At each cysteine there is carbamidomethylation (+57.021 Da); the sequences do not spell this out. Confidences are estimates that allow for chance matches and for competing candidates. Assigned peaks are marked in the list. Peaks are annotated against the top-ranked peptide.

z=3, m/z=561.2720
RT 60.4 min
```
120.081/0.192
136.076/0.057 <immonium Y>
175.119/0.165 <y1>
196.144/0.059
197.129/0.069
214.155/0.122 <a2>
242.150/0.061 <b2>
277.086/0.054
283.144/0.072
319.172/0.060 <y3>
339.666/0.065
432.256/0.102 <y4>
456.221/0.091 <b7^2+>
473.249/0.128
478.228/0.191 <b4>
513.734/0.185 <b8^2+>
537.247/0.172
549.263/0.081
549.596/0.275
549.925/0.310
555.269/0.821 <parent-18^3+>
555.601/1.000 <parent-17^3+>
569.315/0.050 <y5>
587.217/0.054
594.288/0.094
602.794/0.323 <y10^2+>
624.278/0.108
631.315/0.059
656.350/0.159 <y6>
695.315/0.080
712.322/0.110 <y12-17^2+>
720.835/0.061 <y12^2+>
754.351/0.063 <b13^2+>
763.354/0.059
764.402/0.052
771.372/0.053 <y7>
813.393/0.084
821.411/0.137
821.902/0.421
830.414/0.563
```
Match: QLVDNYRDSHLGSR + a sodium ion in place of a proton (+21.982 Da) (site open)
Probability: 90%
Precursor neutral mass: 1680.794 Da

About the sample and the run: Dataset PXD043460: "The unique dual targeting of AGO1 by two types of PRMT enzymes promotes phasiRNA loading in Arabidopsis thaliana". Sample organism: Arabidopsis thaliana. SDS-PAGE band excised, reduced (DTT), alkylated (iodoacetamide), in-gel trypsin digest; nanoLC C18 (Easy-nLC 1000) coupled to Q Exactive Plus, positive mode, DDA top10 HCD. Experimental condition: extract: in-gel trypsin digest. enzyme=trypsin.